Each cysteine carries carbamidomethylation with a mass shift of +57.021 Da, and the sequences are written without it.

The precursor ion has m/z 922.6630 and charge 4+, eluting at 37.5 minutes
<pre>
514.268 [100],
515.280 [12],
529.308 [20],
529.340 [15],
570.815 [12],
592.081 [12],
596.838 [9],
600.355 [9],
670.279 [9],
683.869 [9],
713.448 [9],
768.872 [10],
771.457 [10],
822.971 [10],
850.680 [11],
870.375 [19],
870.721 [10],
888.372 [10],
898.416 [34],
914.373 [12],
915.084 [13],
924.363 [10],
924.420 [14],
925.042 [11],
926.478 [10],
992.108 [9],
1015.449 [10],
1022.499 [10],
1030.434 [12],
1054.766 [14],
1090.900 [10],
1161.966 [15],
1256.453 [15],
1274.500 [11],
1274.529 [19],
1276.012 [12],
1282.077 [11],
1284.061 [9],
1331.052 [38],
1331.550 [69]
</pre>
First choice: ENS(ph)GPVENGVSDQEGEEQAREPELPCGLAPAVSR
Match confidence: doubtful, 35%
Other candidates: ENSGPVENGVS(ph)DQEGEEQAREPELPCGLAPAVSR (doubtful, 25%)
Precursor neutral mass: 3686.623 Da
Assigned peaks, assuming the first: 514.27 = y10(2+), 529.31 = y5, 570.82 = y11(2+), 600.36 = y6, 683.87 = y13(2+), 1274.50 = b23(2+), 1282.08 = b24-H3PO4(2+), 1331.05 = b24(2+), 1331.55 = b24(2+) M+1

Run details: Organism(s): Homo sapiens. The sample: strain: HEK293T; material: cell lysate; extract: TiO2 phosphopeptide enrichment. The peptides result from digestion with trypsin.